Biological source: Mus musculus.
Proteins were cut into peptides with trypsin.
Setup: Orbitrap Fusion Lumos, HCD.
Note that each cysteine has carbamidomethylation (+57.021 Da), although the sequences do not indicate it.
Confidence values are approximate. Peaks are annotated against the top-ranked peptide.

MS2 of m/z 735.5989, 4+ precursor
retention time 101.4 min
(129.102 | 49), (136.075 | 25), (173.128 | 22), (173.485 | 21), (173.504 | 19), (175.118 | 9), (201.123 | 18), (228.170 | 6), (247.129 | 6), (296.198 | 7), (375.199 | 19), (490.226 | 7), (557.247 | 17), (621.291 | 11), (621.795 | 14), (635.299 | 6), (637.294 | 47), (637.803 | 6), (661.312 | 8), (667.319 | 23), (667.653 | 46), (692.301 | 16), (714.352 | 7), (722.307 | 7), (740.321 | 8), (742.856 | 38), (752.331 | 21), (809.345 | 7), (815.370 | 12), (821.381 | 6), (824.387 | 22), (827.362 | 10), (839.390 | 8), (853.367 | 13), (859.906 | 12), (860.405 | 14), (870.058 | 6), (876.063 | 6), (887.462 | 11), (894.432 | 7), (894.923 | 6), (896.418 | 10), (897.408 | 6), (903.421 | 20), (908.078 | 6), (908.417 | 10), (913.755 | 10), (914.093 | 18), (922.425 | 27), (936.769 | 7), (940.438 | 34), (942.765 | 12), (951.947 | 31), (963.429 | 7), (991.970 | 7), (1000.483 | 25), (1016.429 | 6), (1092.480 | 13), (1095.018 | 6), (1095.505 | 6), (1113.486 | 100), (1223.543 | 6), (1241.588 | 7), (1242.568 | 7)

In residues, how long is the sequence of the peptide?
27 residues in total.

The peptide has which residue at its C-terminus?
That is arginine (R).

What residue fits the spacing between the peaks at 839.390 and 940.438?
The gap amounts to 101.048; the matching residue is threonine (T) at residue mass 101.048.

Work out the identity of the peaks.
y1 (175.118), y3 (375.199), y4 (490.226), y5 (637.294), y7 (853.367), y8 (1016.429), y9 (1113.486), y9++ (557.247), y10 (1241.588), y10++ (621.291), y13++ (742.856), y14++ (824.387), y15++ (859.906), y16++ (903.421), y17++ (951.947), y18++ (1000.483), y18+++ (667.319), y24+++ (876.063), y25+++ (913.755), y26+++ (942.765), b2 (201.123), b8 (839.390), b9 (940.438), b26+++ (922.425), y18-NH3++ (991.970), b3-H2O (296.198), b8-H2O (821.381), b13-H2O++ (637.803), a2 (173.128), internal VK (228.170), immonium Y (136.075), y10++ 13C (621.795), y18+++ 13C (667.653), y15++ 13C (860.405), y25+++ 13C (914.093)

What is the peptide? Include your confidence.
LSLEGDHSTPPSAYGSVKPYTN[+0.9840]FDAER, 99%

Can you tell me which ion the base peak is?
That's y9 at m/z 1113.486, in other words the last 9 residues (PYTNFDAER), charge 1+.

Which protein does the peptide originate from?
Annexin A2 (Anxa2, P07356), residues 11 to 37.

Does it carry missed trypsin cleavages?
There are none.

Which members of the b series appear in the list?
b2, b8, b9 and b26.